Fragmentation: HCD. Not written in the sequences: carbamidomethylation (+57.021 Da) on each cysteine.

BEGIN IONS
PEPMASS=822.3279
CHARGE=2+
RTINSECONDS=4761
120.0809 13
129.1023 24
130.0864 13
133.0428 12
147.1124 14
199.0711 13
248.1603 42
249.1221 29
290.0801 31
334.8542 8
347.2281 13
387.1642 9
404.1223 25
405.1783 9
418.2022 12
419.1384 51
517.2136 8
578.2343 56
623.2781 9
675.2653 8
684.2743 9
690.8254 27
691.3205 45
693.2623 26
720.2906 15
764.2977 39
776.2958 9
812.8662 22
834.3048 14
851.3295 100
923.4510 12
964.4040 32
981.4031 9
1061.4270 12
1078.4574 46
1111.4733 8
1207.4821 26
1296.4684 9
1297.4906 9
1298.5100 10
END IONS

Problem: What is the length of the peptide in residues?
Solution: Its length is 13 residues.

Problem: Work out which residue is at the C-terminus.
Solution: Asparagine, written N.

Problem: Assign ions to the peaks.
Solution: 851.33 [y(7)+], 578.23 [y(4)+], 419.14 [b(3)-H2O+], 1078.46 [y(9)+], 764.30 [y(6)+], 964.40 [y(8)+], 290.08 [internal-CE], 249.12 [a(2)+], 1207.48 [y(10)+], 693.26 [y(5)+], 404.12 [internal-CEN], 834.30 [y(7)-NH3+], 120.08 [imm. F], 133.04 [imm. C(cam)], 1061.43 [y(9)-NH3+], 418.20 [y(3)+], 776.30 [b(6)-NH3+], 684.27 [y(11)++], 675.27 [y(11)-H2O++]

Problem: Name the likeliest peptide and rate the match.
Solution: EFCENLSADCREN
Assignment confidence: near certain

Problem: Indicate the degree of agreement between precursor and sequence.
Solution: Theoretical m/z = 822.3249, thus error = +3.7 ppm.

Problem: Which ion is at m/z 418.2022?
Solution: The identity of the m/z 418.2022 peak is y(3)+: the last 3 residues (REN), charge 1+.

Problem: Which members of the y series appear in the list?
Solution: y3, y4, y5, y6, y7, y8, y9, y10 and y11.

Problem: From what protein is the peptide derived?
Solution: Serine/threonine-protein phosphatase 2A 65 kDa regulatory subunit A alpha isoform (PPP2R1A, P30153), residues 308 to 320.